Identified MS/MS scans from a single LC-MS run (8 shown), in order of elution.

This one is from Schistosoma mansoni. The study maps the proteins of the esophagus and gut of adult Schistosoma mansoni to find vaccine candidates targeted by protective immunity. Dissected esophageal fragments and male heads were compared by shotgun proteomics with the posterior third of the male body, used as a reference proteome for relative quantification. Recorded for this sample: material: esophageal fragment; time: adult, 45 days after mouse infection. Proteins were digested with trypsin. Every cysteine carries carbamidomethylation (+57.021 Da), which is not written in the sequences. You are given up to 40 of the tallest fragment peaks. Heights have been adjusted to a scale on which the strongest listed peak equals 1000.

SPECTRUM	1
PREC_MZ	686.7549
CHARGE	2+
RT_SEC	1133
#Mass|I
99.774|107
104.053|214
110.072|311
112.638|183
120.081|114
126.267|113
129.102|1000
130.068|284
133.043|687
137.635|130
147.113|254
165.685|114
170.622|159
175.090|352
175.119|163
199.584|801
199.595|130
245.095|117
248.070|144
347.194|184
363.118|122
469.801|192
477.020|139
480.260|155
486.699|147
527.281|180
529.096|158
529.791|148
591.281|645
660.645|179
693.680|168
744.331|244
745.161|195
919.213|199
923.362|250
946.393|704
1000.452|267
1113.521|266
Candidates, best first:
#1 MACSDGCPM[Oxidation]AEK	0.90
Mods: oxidation on M9
Molecular formula: C51H85N15O21S4
Monoisotopic mass: 1371.4927 Da
Precursor error: +1.8 ppm
Neutral mass: 1371.495 Da
Residues whose order the peaks leave open: M1-C3, D5-C7, P8-M9, A10-E11
Marked peaks:
mz,ion
147.113,y1
347.194,y3
591.281,y5
923.362,y8
363.118,b3
129.102,y1-H2O
527.281,y5-CH4SO
744.331,y7-CH4SO
946.393,y9-CH4SO
175.090,a2
104.053,M immonium
133.043,C(cam) immonium

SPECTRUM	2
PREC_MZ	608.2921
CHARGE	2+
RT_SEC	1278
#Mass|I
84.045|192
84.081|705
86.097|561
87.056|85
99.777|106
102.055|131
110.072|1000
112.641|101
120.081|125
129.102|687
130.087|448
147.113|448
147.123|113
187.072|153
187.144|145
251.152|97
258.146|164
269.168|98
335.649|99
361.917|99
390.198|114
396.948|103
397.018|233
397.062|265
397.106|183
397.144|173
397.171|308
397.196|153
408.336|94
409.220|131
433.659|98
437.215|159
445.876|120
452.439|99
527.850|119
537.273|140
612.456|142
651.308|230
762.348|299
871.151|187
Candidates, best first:
#1 GELHQNFNEK	0.99
Mods: none
Molecular formula: C52H78N16O18
Monoisotopic mass: 1214.5680 Da
Precursor error: +1.4 ppm
Neutral mass: 1214.570 Da
Residues whose order the peaks leave open: G1-E2, L3-H4, N8-E9
Marked peaks:
mz,ion
147.113,y1
390.198,y3
537.273,y4
651.308,y5
187.072,b2
437.215,b4
129.102,y1-H2O
130.087,y1-NH3
258.146,y2-H2O
762.348,y6-NH3
409.220,a4
251.152,int. LH
84.045,E-H2O immonium
84.081,K-NH3 immonium
86.097,L/I immonium
87.056,N immonium
102.055,E immonium
110.072,H immonium
120.081,F immonium

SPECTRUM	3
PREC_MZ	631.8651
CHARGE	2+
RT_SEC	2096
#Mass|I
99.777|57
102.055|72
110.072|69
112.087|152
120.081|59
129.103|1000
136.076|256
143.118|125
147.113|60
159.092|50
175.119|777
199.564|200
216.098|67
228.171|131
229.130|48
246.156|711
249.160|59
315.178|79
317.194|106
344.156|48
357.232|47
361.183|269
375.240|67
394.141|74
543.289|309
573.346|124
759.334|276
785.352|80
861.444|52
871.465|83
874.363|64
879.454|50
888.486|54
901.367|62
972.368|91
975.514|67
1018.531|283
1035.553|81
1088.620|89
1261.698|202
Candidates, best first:
#1 VKFTVDELRR	0.90
Mods: none
Molecular formula: C56H95N17O16
Monoisotopic mass: 1261.7143 Da
Precursor error: +1.1 ppm
Neutral mass: 1261.716 Da
Residues whose order the peaks leave open: V1-K2, T4-D6, E7-R9
Marked peaks:
mz,ion
175.119,y1
573.346,y4
888.486,y7
1035.553,y8
228.171,b2
375.240,b3
1088.620,b9
871.465,y7-NH3
1018.531,y8-NH3
357.232,b3-H2O
102.055,E immonium
112.087,R-NH3 immonium
120.081,F immonium

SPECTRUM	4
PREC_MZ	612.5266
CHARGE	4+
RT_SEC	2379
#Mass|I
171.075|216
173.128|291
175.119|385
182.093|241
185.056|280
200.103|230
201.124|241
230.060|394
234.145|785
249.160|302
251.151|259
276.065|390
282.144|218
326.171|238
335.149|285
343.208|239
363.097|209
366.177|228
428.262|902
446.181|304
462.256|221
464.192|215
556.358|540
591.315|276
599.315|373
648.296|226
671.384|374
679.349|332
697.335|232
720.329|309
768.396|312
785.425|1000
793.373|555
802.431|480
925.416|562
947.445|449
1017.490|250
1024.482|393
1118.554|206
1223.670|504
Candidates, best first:
#1 CDSTDLGVQTDHTMSTVHLDSK	0.90
Mods: only the fixed ones
Molecular formula: C98H159N29O40S2
Monoisotopic mass: 2446.0741 Da
Precursor error: +1.3 ppm
Neutral mass: 2446.077 Da
Residues whose order the peaks leave open: C1-D2, T4-H12, T13-V17, L19-D20, S21-K22
Marked peaks:
mz,ion
234.145,y2
462.256,y4
599.315,y5
1118.554,y10
276.065,b2
363.097,b3

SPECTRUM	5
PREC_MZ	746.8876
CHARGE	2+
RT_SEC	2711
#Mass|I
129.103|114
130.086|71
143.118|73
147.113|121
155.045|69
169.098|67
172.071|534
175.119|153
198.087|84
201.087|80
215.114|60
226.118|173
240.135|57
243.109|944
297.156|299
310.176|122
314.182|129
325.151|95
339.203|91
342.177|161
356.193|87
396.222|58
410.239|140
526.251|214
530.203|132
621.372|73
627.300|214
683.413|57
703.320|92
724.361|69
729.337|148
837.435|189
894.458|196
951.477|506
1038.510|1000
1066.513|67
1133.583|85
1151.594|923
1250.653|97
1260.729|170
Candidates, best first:
#1 GNAVLSGGPLTSEYK	0.99
Mods: none
Molecular formula: C65H105N17O23
Monoisotopic mass: 1491.7569 Da
Precursor error: +2.5 ppm
Neutral mass: 1491.761 Da
Residues whose order the peaks leave open: G1-N2, P9-L10, S12-E13
Marked peaks:
mz,ion
147.113,y1
310.176,y2
526.251,y4
627.300,y5
837.435,y7
894.458,y8
951.477,y9
1038.510,y10
1151.594,y11
1250.653,y12
172.071,b2
243.109,b3
342.177,b4
129.103,y1-H2O
130.086,y1-NH3
1133.583,y11-H2O
155.045,b2-NH3
325.151,b4-NH3
215.114,a3
314.182,a4

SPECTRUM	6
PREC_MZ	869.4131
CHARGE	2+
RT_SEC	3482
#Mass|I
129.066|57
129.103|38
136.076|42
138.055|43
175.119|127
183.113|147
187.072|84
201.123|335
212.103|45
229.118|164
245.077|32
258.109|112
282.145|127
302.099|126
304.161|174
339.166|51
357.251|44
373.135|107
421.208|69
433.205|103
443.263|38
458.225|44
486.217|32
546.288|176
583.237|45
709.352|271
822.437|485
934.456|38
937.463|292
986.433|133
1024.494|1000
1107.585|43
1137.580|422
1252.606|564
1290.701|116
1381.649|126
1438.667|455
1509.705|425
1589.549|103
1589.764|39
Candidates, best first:
#1 EVAGEDLSDLYLEER	0.99
Mods: none
Molecular formula: C74H116N18O30
Monoisotopic mass: 1736.8105 Da
Precursor error: +0.7 ppm
Neutral mass: 1736.812 Da
Residues whose order the peaks leave open: E1-V2
Marked peaks:
mz,ion
175.119,y1
304.161,y2
433.205,y3
546.288,y4
709.352,y5
822.437,y6
937.463,y7
1024.494,y8
1137.580,y9
1252.606,y10
1381.649,y11
1438.667,y12
1509.705,y13
229.118,b2
486.217,b5
282.145,b3-H2O
339.166,b4-H2O
583.237,b6-H2O
201.123,a2
458.225,a5
129.066,int. AG
187.072,int. GE
245.077,int. ED
258.109,int. AGE
302.099,int. GED
373.135,int. AGED
136.076,Y immonium

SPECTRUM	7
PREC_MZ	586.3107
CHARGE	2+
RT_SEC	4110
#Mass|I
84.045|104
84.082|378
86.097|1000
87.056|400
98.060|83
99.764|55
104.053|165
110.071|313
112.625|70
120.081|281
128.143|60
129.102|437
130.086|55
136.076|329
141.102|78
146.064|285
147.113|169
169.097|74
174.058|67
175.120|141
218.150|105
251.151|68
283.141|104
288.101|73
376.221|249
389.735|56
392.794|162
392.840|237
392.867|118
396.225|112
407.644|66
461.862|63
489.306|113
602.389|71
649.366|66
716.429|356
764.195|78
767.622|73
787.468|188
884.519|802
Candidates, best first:
#1 [Acetyl]-MNPANLLSAAK	0.99
Mods: acetylation on the N-terminus
Molecular formula: C50H86N14O16S
Monoisotopic mass: 1170.6067 Da
Precursor error: +0.1 ppm
Neutral mass: 1170.607 Da
Residues whose order the peaks leave open: S8-A9
Marked peaks:
mz,ion
147.113,y1
218.150,y2
376.221,y4
489.306,y5
602.389,y6
716.429,y7
787.468,y8
884.519,y9
174.058,b1
288.101,b2
129.102,y1-H2O
130.086,y1-NH3
146.064,a1
141.102,int. PA-CO
169.097,int. PA
283.141,int. NPA
396.225,int. PANL
84.082,K-NH3 immonium
86.097,L/I immonium
87.056,N immonium
104.053,M immonium

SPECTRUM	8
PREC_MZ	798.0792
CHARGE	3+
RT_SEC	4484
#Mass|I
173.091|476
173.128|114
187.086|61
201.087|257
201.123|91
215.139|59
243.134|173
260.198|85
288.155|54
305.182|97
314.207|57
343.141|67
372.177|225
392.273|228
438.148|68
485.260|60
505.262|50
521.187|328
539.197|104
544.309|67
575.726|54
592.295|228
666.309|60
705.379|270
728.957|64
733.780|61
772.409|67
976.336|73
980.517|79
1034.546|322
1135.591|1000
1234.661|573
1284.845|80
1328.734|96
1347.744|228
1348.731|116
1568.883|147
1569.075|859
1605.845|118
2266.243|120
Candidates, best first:
#1 AEWSSLLEELVTSNKISAESAK	0.90
Mods: none
Molecular formula: C104H170N26O38
Monoisotopic mass: 2391.2169 Da
Precursor error: -0.5 ppm
Neutral mass: 2391.216 Da
Residues whose order the peaks leave open: A1-E2, W3-L7, S13-K15, A18-E19, S20-K22
Marked peaks:
mz,ion
305.182,y3
505.262,y5
592.295,y6
705.379,y7
1034.546,y10
1135.591,y11
1234.661,y12
1347.744,y13
1605.845,y15
201.087,b2
201.123,y2-NH3
288.155,y3-NH3
173.091,a2
215.139,int. LE-CO
243.134,int. LE
314.207,int. SLL
372.177,int. LEE
485.260,int. LLEE